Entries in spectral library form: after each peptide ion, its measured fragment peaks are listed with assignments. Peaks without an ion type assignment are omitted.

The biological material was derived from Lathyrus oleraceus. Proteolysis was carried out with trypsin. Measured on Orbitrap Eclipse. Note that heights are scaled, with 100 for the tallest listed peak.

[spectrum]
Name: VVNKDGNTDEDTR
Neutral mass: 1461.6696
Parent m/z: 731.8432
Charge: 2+
1022.405 | 100 (y9); 276.167 | 80 (y2); 632.776 | 61 (y11^2+); 907.376 | 57 (y8); 682.311 | 28 (y12^2+); 171.149 | 27 (a2);
1187.518 | 21 (b11); 722.836 | 21 (p-H2O^2+); 575.755 | 20 (y10^2+); 243.145 | 19 (internal NK); 1150.505 | 17 (y10); 1264.543 | 16 (y11);
199.144 | 16 (b2); 723.328 | 15 (p-NH3^2+); 520.236 | 14 (y4); 313.188 | 13 (b3); 556.314 | 12 (b5)
Conf.: confident, 99%